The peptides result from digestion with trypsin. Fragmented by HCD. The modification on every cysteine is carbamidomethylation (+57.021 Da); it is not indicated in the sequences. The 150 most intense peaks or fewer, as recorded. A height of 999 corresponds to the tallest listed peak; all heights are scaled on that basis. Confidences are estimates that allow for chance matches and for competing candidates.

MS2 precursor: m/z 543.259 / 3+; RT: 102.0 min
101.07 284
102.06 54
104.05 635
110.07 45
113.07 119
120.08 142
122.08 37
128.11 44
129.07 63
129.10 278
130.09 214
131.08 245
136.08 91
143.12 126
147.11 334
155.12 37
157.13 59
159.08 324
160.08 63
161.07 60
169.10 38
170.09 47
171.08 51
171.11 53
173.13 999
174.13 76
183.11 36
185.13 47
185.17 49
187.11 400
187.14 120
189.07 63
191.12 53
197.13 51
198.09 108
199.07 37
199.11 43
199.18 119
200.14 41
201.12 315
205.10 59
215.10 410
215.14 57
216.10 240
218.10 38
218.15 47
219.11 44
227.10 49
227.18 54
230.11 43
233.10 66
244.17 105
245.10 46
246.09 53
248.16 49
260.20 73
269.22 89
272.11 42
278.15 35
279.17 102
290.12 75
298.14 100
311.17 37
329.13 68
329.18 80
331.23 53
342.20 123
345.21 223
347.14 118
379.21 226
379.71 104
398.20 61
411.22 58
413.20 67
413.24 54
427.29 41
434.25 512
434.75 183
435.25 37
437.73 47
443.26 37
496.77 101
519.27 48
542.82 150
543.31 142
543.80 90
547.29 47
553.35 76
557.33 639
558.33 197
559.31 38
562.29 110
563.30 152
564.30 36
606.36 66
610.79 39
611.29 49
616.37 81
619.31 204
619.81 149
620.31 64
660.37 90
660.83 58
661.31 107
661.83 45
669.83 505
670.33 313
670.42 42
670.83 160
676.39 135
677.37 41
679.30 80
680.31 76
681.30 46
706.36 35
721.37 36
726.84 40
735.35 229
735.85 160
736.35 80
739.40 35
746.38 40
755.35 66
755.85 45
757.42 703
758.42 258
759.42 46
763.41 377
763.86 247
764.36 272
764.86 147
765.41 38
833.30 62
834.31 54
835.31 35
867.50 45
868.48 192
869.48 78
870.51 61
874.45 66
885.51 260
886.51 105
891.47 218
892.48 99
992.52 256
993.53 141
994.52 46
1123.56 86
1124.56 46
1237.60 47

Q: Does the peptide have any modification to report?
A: The answer is no.

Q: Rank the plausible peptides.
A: TGMTNMTQSLERMK [very high, 99%]

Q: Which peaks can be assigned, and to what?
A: 104.05 imm(M); 434.25 y3; 669.83 y11^2; 763.41 y6; 147.11 y1; 159.08 b2; 670.33 y11^2+i; 101.07 imm(Q); 129.10 y1-H2O; 764.36 y13^2+i; 992.52 y8; 763.86 y13^2; 131.08 a2; 735.35 y12^2; 891.47 y7; 130.09 y1-NH3; 619.31 y10^2; 735.85 y12^2+i; 670.83 y11^2+2i; 563.30 y4; 619.81 y10^2+i; 764.86 y13^2+2i; 993.53 y8+i; 676.39 y5; 347.14 internal MTN; 562.29 y9^2; 661.31 y11-NH3^2; 496.77 y8^2; 892.48 y7+i; 1123.56 y9; 736.35 y12^2+2i; 329.18 internal QSL; 290.12 b3; 329.13 internal MTN-H2O; 755.35 y13-NH3^2; 874.45 y7-NH3; 620.31 y10^2+2i; 160.08 b2+i; 660.83 y11-H2O^2; 102.06 imm(E); 611.29 y10-NH3^2+i; 1237.60 y10; 437.73 y7-NH3^2; 1124.56 y9+i; 755.85 y13-NH3^2+i; 272.11 b3-H2O; 746.38 y6-NH3; 726.84 y12-NH3^2; 610.79 y10-NH3^2; 311.17 internal QSL-H2O; 435.25 y3+i; 564.30 y4+i; 278.15 y2

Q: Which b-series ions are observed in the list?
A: b2 and b3.